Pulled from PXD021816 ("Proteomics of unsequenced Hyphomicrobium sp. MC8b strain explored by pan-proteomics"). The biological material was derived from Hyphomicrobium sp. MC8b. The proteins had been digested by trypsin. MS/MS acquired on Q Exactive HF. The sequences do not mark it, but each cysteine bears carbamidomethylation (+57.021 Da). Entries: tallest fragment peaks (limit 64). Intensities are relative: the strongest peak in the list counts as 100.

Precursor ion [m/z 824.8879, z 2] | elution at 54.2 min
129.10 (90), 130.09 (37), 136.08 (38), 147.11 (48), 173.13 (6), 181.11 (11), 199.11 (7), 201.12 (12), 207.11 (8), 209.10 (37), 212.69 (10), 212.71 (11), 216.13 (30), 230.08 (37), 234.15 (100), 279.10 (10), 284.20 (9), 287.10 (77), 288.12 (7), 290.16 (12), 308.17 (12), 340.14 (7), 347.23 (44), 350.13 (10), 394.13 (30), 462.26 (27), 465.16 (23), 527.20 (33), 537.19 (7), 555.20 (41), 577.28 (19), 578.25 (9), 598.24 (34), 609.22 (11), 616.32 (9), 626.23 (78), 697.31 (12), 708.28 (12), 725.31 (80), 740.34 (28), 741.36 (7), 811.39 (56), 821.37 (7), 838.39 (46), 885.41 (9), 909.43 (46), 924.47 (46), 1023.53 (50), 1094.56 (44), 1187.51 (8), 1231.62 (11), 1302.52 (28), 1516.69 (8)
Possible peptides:
1. DNGMHAVIAYDDLSK | 0.99
Modifications: none; Matched intensity: 94%; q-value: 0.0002; Measured neutral mass: 1647.761 Da; Residues the ladder does not order: D1-N2
Annotation:
m/z 129.10: y1-H2O
m/z 130.09: y1-NH3
m/z 136.08: imm(Y)
m/z 147.11: y1
m/z 173.13: int. LS-CO
m/z 181.11: int. HA-CO
m/z 201.12: int. LS
m/z 209.10: int. HA
m/z 216.13: y2-H2O
m/z 230.08: b2
m/z 234.15: y2
m/z 279.10: int. YD
m/z 284.20: int. AVI
m/z 287.10: b3
m/z 308.17: int. HAV
m/z 340.14: int. MHA
m/z 347.23: y3
m/z 350.13: int. AYD
m/z 394.13: int. YDD
m/z 462.26: y4
m/z 465.16: int. AYDD
m/z 527.20: a5
m/z 537.19: b5-H2O
m/z 555.20: b5
m/z 577.28: y5
m/z 598.24: a6
m/z 609.22: b6-NH3
m/z 616.32: y11++
m/z 626.23: b6
m/z 708.28: b7-NH3
m/z 725.31: b7
m/z 740.34: y6
m/z 811.39: y7
m/z 821.37: b8-NH3
m/z 838.39: b8
m/z 909.43: b9
m/z 924.47: y8
m/z 1023.53: y9
m/z 1094.56: y10
m/z 1187.51: b11
m/z 1231.62: y11
m/z 1302.52: b12
m/z 1516.69: y14-NH3